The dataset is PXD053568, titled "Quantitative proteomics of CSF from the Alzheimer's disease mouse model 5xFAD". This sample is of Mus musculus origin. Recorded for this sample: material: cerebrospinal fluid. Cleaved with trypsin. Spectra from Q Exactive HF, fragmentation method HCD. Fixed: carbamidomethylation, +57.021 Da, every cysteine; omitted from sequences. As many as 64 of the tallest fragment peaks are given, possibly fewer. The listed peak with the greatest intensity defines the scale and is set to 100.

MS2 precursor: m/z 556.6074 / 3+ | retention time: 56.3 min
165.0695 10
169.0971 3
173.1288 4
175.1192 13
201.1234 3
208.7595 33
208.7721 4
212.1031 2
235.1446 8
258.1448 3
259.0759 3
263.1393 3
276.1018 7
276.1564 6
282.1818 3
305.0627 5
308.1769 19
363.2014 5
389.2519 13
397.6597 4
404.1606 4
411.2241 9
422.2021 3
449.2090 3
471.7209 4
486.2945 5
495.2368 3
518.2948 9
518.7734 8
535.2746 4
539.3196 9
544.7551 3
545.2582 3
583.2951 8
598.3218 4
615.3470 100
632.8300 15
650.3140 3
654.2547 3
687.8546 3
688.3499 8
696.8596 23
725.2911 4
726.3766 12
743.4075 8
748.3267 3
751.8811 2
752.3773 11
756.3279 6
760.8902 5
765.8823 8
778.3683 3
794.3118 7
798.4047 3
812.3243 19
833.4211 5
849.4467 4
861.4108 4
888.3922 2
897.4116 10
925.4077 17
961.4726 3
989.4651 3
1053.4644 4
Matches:
  M(ox)QQVEASLQPETLR with a sodium ion in place of a proton (+21.982 Da); the site is not settled, fairly confident, 90%
Neutral mass: 1666.800 Da
Fragment annotation: y1 (175.1192); y3 (389.2519); y4 (518.2948); y5 (615.3470); y5 2+ (308.1769); y6 (743.4075); y10 2+ (583.2951); y11 2+ (632.8300); y12 2+ (696.8596); y13 2+ (760.8902); b2 (276.1018); b3 (404.1606); b5 (654.2547); b6 (725.2911); b7 (812.3243); b8 (925.4077); b9 (1053.4644); y5-NH3 (598.3218); y6-NH3 (726.3766); y6-H2O 2+ (363.2014); y12-H2O 2+ (687.8546); y12-NH3 2+ (688.3499); y13-H2O 2+ (751.8811); y13-NH3 2+ (752.3773); b2-CH4SO (212.1031); b2-NH3 (259.0759); b7-CH4SO (748.3267); b7-H2O (794.3118); b8-CH4SO (861.4108); b9-CH4SO (989.4651); a8 (897.4116); parent-CH4SO 3+ (535.2746); int. SL-CO (173.1288); int. SL (201.1234)